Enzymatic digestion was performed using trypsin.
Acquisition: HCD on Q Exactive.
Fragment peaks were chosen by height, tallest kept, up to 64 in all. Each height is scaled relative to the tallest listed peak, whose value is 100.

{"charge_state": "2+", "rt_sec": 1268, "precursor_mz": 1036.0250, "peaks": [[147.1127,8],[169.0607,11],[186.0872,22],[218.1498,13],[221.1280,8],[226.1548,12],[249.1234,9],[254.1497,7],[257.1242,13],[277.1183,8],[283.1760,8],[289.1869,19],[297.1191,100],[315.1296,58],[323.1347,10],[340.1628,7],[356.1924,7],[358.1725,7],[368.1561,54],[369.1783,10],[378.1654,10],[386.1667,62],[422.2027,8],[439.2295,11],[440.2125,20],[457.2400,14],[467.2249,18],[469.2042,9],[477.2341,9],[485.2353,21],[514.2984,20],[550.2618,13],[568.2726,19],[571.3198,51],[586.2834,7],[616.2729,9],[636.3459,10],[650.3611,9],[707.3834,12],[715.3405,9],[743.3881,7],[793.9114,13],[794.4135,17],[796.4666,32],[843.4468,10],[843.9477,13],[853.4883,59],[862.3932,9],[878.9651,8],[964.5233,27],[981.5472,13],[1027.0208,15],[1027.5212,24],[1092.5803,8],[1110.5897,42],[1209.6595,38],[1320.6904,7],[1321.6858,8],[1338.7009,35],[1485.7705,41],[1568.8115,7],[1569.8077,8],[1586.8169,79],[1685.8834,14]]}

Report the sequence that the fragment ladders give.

Neutral precursor mass: 2070.035 Da, from m/z 1036.0250 at charge 2+.

The y ions, taken from the C-terminus, build up from water plus a proton (19.018):
y1 147.1127: +128.0949 = K
y2 218.1498: +71.0371 = A
y3 289.1869: +71.0371 = A
y5 514.2984: +225.1115 = a gap (could be P + Q, in either order)
y6 571.3198: +57.0214 = G
y8 796.4666: +225.1468 = a gap (could be K + P, in either order)
y9 853.4883: +57.0217 = G
y10 981.5472: +128.0589 = Q
y11 1110.5897: +129.0425 = E
y12 1209.6595: +99.0698 = V
y13 1338.7009: +129.0414 = E
y14 1485.7705: +147.0696 = F
y15 1586.8169: +101.0464 = T
y16 1685.8834: +99.0665 = V
From the last y ion to the whole peptide (MH+): 385.16 = a gap that this step does not resolve

The b ladder begins at 1.007 (a proton) and is read from the N-terminus:
b(n) 315.1296: +314.1223 = a gap (could be Q + W, in either order)
b(n) 386.1667: +71.0371 = A
b(n) 485.2353: +99.0686 = V
b(n) 586.2834: +101.0481 = T
b(n) 862.3932: +276.1098 = a gap (could be E + F, in either order)

Reading, N- to C-terminus: [314.1223 Da]AVTFEVEQG[225.1468 Da]G[225.1115 Da]AAK (unresolved stretches are given as masses).

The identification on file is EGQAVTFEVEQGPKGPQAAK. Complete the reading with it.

The gap of 314.1223 is EGQ, calculated 314.123.
The gap of 225.1468 is PK, calculated 225.148.
The gap of 225.1115 is PQ, calculated 225.111.
Whole peptide: calculated 2070.038 Da, measured 2070.035.

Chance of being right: 99%
Peak identities: 147.11 = y_1+, 169.06 = b_2-H2O+, 186.09 = int GQ, 218.15 = y_2+, 221.13 = int TF-CO, 226.15 = int PK, 249.12 = int TF, 257.12 = int GQA, 277.12 = int FE, 283.18 = int GPK, 289.19 = y_3+, 297.12 = b_3-H2O+, 315.13 = b_3+, 356.19 = int GQAV, 358.17 = a_4+, 368.16 = b_4-H2O+, 378.17 = int TFE, 386.17 = b_4+, 457.24 = a_5+, 467.22 = b_5-H2O+, 477.23 = int VTFE, 485.24 = b_5+, 514.30 = y_5+, 568.27 = b_6-H2O+, 571.32 = y_6+, 586.28 = b_6+, 715.34 = b_7-H2O+, 743.39 = y_14++, 793.91 = y_15++, 794.41 = y_15++ isotope, 796.47 = y_8+, 843.45 = y_16++, 843.95 = y_16++ isotope, 853.49 = y_9+, 862.39 = b_8+, 878.97 = y_17++, 964.52 = y_10-NH3+, 981.55 = y_10+, 1027.02 = prec-H2O++, 1027.52 = prec-NH3++, 1092.58 = y_11-H2O+, 1110.59 = y_11+, 1209.66 = y_12+, 1320.69 = y_13-H2O+, 1321.69 = y_13-NH3+, 1338.70 = y_13+, 1485.77 = y_14+, 1568.81 = y_15-H2O+, 1569.81 = y_15-H2O+ isotope, 1586.82 = y_15+, 1685.88 = y_16+